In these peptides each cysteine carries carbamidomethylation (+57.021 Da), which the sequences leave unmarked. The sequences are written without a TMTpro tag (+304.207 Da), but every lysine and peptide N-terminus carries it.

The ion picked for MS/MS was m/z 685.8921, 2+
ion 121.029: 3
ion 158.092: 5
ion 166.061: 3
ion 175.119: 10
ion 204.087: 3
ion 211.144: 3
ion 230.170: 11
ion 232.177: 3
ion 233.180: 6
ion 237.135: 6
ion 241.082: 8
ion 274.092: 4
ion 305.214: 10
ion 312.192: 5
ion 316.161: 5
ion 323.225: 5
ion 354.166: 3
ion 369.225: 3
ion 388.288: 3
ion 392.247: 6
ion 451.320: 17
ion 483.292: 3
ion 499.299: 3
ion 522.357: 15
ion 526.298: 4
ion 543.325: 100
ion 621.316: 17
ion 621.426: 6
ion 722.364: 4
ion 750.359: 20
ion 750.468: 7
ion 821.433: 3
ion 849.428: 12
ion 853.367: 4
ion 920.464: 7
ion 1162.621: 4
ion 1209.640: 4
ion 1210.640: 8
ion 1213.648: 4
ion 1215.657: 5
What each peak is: y1 +K at 451.320 | y2 +A at 522.357 | y3 +V at 621.426 | y4 +E at 750.468 | b1 +S at 392.247 | b3 +ND at 621.316 | b4 +E at 750.359 | b5 +V at 849.428 | b6 +A at 920.464 | a4 at 722.364 | a5 at 821.433 | tag ion at 305.214
Best candidate: SNDEVAK [0.99]
Formula: C46[13C]14H101N11[15N]4O20
Calculated mass: 1369.7698 Da
Share of listed intensity explained: 35%
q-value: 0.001
Protein's organism: Rattus norvegicus
Precursor neutral mass: 1369.770 Da
Order taken from the database: N2-D3

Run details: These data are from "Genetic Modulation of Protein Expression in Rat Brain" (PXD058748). organism=Rattus norvegicus. Sample conditions: material: whole brain. The protein sample was treated with trypsin for digestion. Instrument: Orbitrap Fusion, HCD.